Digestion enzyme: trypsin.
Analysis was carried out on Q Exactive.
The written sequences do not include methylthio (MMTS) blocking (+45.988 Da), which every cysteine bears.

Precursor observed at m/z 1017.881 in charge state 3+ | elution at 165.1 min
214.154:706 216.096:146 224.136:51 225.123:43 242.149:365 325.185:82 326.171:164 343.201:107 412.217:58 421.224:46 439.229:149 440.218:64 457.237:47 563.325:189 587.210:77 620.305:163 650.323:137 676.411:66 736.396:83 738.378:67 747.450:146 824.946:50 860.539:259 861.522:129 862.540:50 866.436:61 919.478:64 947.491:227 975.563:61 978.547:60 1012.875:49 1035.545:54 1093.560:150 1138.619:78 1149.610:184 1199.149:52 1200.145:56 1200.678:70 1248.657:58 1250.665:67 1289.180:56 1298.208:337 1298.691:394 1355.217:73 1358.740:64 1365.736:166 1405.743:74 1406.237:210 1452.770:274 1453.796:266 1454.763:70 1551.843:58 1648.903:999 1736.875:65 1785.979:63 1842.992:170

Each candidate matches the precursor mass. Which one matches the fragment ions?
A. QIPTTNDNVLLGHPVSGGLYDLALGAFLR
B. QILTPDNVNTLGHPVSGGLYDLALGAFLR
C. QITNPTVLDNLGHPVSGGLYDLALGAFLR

Answer: C

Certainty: 99%
Peak annotations: a2 (214.154); int. TN (216.096); b2-H2O (224.136); b2-NH3 (225.123); b2 (242.149); b3-H2O (325.185); b3-NH3 (326.171); b3 (343.201); int. NPTV (412.217); b4-H2O (439.229); b4-NH3 (440.218); b4 (457.237); y5 (563.325); y6 (676.411); b7-H2O (736.396); y7 (747.450); y16(2+) (824.946); y8 (860.539); y9 (975.563); y19(2+) (978.547); y20(2+) (1035.545); y10 (1138.619); y22(2+) (1149.610); y23(2+) (1199.149); b12-H2O (1248.657); y25-H2O(2+) (1289.180); y25(2+) (1298.208); y26(2+) (1355.217); y13 (1365.736); y27(2+) (1405.743); y27(2+) M+1 (1406.237); y14 (1452.770); y28-NH3(2+) (1453.796); y15 (1551.843); y16 (1648.903); y17 (1785.979); y18 (1842.992)